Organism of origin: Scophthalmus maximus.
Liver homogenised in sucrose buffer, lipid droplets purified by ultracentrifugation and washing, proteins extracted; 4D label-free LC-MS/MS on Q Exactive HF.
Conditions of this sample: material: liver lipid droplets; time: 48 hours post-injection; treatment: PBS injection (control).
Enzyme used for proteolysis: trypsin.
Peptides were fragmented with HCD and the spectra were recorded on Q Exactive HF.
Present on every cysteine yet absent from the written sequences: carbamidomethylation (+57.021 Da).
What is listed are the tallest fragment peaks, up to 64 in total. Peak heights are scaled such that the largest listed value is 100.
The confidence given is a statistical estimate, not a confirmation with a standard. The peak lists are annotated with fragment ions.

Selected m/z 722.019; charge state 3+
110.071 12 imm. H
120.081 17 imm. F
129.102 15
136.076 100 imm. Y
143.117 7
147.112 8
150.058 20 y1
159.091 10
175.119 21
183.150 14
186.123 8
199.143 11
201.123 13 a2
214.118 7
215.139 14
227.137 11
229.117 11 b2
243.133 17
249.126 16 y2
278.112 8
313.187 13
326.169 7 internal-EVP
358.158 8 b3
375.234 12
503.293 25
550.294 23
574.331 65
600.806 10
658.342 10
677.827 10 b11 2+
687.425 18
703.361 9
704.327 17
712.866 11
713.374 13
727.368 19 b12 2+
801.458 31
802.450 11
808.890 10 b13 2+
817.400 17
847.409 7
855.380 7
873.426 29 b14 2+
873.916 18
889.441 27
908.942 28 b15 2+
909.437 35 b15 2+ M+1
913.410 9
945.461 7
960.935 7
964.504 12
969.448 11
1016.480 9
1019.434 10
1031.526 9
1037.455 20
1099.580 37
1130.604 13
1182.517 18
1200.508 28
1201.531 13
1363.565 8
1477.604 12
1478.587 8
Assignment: DLEVPHFHHELVYEAVVM, confident
PTMs: none
Calculated mass: 2163.0459 Da
Share of listed intensity explained: 32%
Cleavages seen: 9 of 17
Cleavage: one end was not made by the enzyme